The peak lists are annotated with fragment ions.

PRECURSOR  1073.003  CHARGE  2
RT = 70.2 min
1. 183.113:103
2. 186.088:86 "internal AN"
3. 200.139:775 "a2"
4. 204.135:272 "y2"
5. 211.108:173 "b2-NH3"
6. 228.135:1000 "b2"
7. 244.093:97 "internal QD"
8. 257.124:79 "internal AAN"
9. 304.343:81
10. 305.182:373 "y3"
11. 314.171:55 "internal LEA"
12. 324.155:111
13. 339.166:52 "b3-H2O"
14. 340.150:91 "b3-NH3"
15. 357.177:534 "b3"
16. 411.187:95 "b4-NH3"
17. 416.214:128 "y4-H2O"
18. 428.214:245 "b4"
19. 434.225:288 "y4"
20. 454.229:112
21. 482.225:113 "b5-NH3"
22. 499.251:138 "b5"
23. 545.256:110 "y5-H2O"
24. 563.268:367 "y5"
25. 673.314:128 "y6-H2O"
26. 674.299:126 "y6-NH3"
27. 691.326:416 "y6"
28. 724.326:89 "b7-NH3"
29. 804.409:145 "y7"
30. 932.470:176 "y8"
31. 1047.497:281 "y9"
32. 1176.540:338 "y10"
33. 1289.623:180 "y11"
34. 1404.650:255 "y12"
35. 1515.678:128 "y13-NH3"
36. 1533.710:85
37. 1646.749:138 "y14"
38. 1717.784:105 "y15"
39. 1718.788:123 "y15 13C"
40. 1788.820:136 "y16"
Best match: NLEAANQDLEDQIQEETGK (prob. 99%)
Mods: none
Calculated mass: 2143.9869 Da
Explained intensity: 94%
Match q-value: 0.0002

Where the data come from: Protein digestion was performed with trypsin. Measured on Q Exactive.